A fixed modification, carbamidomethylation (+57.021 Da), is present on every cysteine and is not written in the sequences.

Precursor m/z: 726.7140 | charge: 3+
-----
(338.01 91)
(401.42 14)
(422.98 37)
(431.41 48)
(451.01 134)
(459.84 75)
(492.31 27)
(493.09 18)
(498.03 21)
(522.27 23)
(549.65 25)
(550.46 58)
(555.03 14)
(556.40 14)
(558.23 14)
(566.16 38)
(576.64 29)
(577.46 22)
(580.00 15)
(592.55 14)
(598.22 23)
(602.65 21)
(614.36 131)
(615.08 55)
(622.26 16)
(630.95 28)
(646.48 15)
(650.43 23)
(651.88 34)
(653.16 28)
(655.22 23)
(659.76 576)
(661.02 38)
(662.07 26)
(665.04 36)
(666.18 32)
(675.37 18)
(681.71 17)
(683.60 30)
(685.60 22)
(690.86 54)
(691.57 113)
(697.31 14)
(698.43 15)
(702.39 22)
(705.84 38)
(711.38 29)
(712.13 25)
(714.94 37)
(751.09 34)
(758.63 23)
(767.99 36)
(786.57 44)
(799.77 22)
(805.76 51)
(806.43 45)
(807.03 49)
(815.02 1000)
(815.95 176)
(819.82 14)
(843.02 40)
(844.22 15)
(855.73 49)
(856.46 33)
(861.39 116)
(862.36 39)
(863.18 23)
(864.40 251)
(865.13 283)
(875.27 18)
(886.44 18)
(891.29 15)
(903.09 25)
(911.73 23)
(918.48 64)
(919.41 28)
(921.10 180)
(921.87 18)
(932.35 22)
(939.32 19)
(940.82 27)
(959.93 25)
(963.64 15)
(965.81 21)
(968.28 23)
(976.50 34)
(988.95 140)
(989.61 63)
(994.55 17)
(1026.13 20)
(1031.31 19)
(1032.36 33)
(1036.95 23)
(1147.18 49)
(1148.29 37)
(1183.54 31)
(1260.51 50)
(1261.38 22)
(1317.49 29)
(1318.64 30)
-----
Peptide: [-17.0265]-QLILVGDHCQLGPVVMCKK
Confidence in the match: 99%
Runners-up: nothing close
Modifications: cyclisation to pyroglutamate on the N-terminus; Formula: C95H160N26O26S3; Calculated monoisotopic mass: 2177.1159 Da; Precursor mass error: +1.9 ppm; Intensity explained: 48%; Backbone bonds with an ion: 6 of 18; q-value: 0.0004; Protein: Regulator of nonsense transcripts 1 (UPF1, Q92900); Position in protein: 667-685; Taxon: Homo sapiens; Precursor neutral mass: 2177.120 Da
Explained peaks:
338.01 b3
451.01 b4
566.16 y4
614.36 y16+++
659.76 b12++
815.02 y14++
861.39 y7
862.36 y7 M+1
864.40 y15++
918.48 y8
919.41 y8 M+1
921.10 y16++
1260.51 b11
1261.38 b11 M+1
1317.49 b12
1318.64 b12 M+1

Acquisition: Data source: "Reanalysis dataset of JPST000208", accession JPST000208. Biological source: Homo sapiens. The sample: material: cultured cells; health: colorectal cancer; mixed cell lines: SW480 (non-metastatic) and SW620 (metastatic). Digestion was done with trypsin. Acquisition was done on LTQ Orbitrap Velos. Fragments were measured at unit resolution, so match them within 0.5 m/z.